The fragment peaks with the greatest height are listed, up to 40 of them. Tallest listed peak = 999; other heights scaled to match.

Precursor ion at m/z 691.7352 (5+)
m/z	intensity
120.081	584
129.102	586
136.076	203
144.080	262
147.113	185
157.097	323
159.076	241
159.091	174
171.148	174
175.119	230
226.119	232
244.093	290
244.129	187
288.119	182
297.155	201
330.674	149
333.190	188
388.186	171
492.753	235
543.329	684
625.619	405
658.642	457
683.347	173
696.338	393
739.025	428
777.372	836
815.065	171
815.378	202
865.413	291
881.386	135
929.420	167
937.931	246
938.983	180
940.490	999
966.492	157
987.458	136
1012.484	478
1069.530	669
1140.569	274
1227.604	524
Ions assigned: {"175.119": "y1", "330.674": "y5^2", "388.186": "y6^2", "881.386": "y14^2", "937.931": "y15^2", "625.619": "y15^3", "987.458": "y16^2", "658.642": "y16^3", "696.338": "y17^3", "739.025": "y19^3", "777.372": "y20^3", "815.065": "y21^3", "865.413": "b8", "1012.484": "b9", "929.420": "y15-NH3^2", "171.148": "a2", "244.093": "internal DQ", "120.081": "immonium F"}
Candidate: VVNSHVDNFLDGALVLEVDERDQDDEEARR
Confidence: fairly confident, 90%
Competing matches: none found
Molecular formula: C144H228N44O55 | Monoisotopic mass: 3453.6397 Da | Error: -0.0 ppm | From protein: Sodium/calcium exchanger 1 (Slc8a1, P70414) | Measured neutral mass: 3453.640 Da
Likely interfering peptide: GVSAEYSFPLWK (2+, m/z 692.35): y1 147.113, b2 157.097, b3 244.129, y2 333.190, y4 543.329, y7 940.490, y8 1069.530, y9 1140.569, y10 1227.604

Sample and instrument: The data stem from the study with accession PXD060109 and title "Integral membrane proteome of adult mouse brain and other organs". The analysed material came from Mus musculus. The sample: genotype: wild type; material: bladder; extract: integral membrane fraction (carbonate-extracted); time: adult. Cleavage enzyme: trypsin.